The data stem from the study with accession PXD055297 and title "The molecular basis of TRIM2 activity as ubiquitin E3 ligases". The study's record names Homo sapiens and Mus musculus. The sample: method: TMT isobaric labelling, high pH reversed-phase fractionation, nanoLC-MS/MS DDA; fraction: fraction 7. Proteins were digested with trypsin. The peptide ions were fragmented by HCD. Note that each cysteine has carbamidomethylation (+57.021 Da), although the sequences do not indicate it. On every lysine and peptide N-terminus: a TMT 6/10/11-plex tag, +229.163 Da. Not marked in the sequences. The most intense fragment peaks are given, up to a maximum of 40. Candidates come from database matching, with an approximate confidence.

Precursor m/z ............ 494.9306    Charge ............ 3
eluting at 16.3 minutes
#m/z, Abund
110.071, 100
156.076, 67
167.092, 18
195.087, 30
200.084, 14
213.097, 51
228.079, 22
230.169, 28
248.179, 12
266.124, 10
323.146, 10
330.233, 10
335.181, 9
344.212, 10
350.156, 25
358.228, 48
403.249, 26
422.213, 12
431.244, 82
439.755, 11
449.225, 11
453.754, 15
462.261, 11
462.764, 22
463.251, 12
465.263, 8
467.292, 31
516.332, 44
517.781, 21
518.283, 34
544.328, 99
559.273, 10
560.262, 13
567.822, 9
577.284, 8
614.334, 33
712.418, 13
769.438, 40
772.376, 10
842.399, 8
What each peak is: y1 +H (156.076), y2 +G (213.097), y3 +H (350.156), y4 +V (449.225), y5 +Q (577.284), y8 +AGH (842.399), b2 +GG (344.212), b3 +S (431.244), b4 +L (544.328), b6 +PA (712.418), b7 +G (769.438), b8++ +H (453.754), b9++ +Q (517.781), y2-H2O (195.087), a3 (403.249), a4 (516.332), int HQ (266.124), int GHQ (323.146), int GHQV (422.213), immonium H (110.071), intact tag (230.169)
Putative peptide: GGSLPAGHQVHGH
Posterior probability: 0.99
Other candidates: none in contention
PTMs: only the fixed ones | Elemental formula: C61[13C]4H100N21[15N]O18 | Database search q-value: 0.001 | Protein: Basement membrane-specific heparan sulfate proteoglycan core protein (Hspg2, Q05793) | Location: 2186-2198 | Protein's organism: Mus musculus | Precursor neutral mass: 1481.770 Da | Specificity: one end was not made by the enzyme